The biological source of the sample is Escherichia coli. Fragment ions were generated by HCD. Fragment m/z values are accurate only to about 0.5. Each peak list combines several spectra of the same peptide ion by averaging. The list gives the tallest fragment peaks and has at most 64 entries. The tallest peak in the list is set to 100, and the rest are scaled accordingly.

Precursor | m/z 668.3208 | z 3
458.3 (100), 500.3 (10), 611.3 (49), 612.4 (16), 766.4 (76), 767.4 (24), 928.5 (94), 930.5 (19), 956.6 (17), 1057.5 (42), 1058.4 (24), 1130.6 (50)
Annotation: 458.3 y4; 928.5 y7; 1130.6 y9; 611.3 b5; 956.6 b8-18; 612.4 b5 iso1
Top candidate: PFTHQVYTTYC(cam)FSPVR
Estimated confidence: very likely, 90%
Calculated monoisotopic mass: 2001.9407 Da | Intensity explained: 63% | Bonds covered: 4 of 15 | Taxon: Escherichia coli | Order not fixed by the main ion series: P1-Q5, V6-Y7, Y10-F12, S13-R16